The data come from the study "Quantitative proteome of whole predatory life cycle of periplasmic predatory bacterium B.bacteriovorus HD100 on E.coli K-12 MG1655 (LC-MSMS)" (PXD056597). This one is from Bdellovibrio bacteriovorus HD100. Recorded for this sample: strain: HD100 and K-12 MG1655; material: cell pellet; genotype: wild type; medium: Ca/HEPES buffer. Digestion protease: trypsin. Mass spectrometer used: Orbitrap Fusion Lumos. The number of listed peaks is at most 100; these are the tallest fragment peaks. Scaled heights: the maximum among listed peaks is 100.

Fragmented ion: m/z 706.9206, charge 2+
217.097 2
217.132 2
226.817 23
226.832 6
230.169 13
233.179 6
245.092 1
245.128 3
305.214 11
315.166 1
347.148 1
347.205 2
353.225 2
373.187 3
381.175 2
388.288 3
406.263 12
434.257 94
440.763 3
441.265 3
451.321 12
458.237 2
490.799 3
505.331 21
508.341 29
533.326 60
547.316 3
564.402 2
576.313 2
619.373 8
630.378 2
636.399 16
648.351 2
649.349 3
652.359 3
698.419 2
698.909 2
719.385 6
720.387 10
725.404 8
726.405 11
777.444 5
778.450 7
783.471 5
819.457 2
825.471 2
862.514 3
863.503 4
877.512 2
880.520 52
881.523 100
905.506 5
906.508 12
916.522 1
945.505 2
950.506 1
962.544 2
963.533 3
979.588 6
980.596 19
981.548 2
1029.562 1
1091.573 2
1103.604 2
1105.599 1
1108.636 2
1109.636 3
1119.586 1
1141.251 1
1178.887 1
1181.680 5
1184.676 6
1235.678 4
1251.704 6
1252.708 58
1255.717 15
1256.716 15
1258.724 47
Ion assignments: b1 = 434.257, b2 = 533.326, y5 = 880.520, y2 = 508.341, a2 = 505.331, y3 = 636.399, y1 = 451.321, a1 = 406.263, tag ion = 305.214, y3-NH3 = 619.373, y6 = 979.588, b4 = 777.444, y4 = 783.471, b5 = 905.506, int. PFQ = 373.187, y5^2 = 440.763, int. PF = 245.128, a5 = 877.512, int. PF-CO = 217.132, b3 = 630.378, b6-NH3 = 945.505
Suggested sequence: [TMTpro]-EVPFQGK[TMTpro] - 99%
Modified residues: a TMTpro tag on the N-terminus and a TMTpro tag on K7
Molecular formula: C53[13C]14H107N11[15N]4O17
Calculated monoisotopic mass: 1411.8320 Da
Error: -3.8 ppm
Intensity explained: 44%
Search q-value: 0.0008
From protein: Uncharacterized protein (Bd2087, Q6MLC5)
Residues: 113-119
Residues the ladder does not order: none